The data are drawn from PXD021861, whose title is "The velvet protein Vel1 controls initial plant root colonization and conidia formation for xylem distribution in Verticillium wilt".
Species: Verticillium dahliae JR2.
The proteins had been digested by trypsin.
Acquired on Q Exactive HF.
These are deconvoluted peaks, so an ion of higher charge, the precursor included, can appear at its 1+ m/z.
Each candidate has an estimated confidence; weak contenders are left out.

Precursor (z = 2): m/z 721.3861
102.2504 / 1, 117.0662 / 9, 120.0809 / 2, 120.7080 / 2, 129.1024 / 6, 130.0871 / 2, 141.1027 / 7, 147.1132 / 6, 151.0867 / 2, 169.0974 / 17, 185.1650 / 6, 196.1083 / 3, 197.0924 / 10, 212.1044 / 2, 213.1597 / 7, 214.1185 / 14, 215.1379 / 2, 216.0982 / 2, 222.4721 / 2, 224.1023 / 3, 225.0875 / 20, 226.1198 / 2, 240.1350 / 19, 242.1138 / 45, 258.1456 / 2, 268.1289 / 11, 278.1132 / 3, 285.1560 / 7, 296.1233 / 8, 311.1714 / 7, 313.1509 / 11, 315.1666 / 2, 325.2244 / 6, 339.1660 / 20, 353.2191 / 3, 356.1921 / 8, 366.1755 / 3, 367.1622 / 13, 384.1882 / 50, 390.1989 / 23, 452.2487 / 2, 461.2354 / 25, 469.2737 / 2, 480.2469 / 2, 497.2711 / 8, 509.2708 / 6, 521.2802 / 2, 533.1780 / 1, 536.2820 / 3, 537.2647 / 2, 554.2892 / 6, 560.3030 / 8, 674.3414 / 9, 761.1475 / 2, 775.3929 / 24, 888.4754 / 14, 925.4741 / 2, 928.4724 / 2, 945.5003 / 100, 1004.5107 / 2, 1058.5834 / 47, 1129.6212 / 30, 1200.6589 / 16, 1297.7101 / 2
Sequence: (+57.02)-SPAALGLTNVAGGEK
Est. probability: 40%
Also possible: other, 60%
Ion assignments: y1 at 147.1132, y4 at 390.1989, y5 at 461.2354, y6 at 560.3030, y7 at 674.3414, y8 at 775.3929, y9 at 888.4754, y10 at 945.5003, y11 at 1058.5834, y12 at 1129.6212, y13 at 1200.6589, y14 at 1297.7101, b2 at 242.1138, b3 at 313.1509, b4 at 384.1882, b5 at 497.2711, b6 at 554.2892, y1-H2O at 129.1024, y1-NH3 at 130.0871, y2-H2O at 258.1456, y3-H2O at 315.1666, y10-NH3 at 928.4724, y11-NH3^2 at 521.2802, b2-H2O at 224.1023, b4-H2O at 366.1755, b6-H2O at 536.2820, a1 at 117.0662, a2 at 214.1185, a3 at 285.1560, a4 at 356.1921, a5 at 469.2737, int PA-CO at 141.1027, int PA at 169.0974, int LT at 215.1379, int TN at 216.0982, int PAA at 240.1350, int PAAL at 353.2191